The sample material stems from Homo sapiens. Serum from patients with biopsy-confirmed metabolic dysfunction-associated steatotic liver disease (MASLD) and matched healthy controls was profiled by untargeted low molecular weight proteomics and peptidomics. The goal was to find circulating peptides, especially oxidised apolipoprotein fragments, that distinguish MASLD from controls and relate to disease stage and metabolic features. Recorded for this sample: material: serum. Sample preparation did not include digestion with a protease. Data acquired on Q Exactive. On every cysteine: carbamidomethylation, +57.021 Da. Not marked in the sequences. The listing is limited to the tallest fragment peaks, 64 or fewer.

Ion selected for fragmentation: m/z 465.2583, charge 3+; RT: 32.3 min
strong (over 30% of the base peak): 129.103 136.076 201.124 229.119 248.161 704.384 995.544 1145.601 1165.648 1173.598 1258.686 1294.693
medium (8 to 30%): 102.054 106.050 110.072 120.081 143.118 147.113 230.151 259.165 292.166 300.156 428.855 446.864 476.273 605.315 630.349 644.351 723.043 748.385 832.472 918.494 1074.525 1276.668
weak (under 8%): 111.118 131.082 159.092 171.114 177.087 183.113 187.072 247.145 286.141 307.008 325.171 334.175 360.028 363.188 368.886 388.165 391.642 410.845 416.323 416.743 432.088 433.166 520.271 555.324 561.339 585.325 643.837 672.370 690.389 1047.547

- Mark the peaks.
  [(102.05, "imm(E)"), (129.10, "y1-H2O"), (136.08, "imm(Y)"), (143.12, "int GI-CO"), (147.11, "y1"), (171.11, "int GI"), (187.07, "int EG"), (201.12, "a2"), (229.12, "b2"), (230.15, "y2-H2O"), (248.16, "y2"), (286.14, "b3"), (292.17, "int YK"), (300.16, "int EGI"), (334.18, "int GIY"), (363.19, "y3"), (416.74, "y7²⁺"), (476.27, "y4"), (605.32, "y5"), (672.37, "b6-H2O"), (690.39, "b6"), (704.38, "y6"), (832.47, "y7"), (918.49, "b8"), (995.54, "y8"), (1165.65, "y10"), (1294.69, "y11")]

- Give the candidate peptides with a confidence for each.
  VEGIYKVEIDTK (prob. 90%) or VEGLYKVELDTK (prob. 10%)